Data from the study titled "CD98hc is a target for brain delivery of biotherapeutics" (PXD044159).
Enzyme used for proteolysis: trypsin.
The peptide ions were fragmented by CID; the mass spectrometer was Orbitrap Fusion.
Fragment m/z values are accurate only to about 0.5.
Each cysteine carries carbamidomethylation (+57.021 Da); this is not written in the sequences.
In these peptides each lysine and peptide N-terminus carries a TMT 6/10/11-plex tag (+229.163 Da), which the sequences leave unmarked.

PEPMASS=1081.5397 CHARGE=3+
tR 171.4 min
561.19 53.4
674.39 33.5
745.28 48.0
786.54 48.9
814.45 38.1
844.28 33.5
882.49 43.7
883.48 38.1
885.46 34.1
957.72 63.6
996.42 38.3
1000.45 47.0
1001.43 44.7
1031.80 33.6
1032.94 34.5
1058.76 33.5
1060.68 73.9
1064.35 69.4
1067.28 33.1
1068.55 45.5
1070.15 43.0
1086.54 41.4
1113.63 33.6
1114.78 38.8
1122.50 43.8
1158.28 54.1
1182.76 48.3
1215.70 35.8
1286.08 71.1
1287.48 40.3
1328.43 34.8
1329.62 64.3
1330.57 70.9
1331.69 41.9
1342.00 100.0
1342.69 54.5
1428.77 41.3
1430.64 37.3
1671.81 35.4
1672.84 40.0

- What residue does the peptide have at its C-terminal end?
  R, that is, arginine.

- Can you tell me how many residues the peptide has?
  Length: 27 residues.

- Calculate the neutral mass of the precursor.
  A neutral mass of 3241.597 Da follows from (m/z − 1.00728) × 3.

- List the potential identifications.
  LTQLEADLTDVQDENFNANHALSGLER
Confidence in the match: confident, 99%

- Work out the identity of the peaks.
  561.19 y5 | 674.39 y6 | 745.28 y7 | 786.54 y14++ | 814.45 b5 | 844.28 y15++ | 882.49 y8 | 885.46 b6 | 957.72 y17++ or b15++ | 996.42 y9 | 1000.45 b7 | 1031.80 b16++ | 1113.63 b8 | 1122.50 y20++ | 1329.62 b10 | 1342.00 b22++ | 1428.77 b11 | 1671.81 b13 | 1672.84 b13 isotope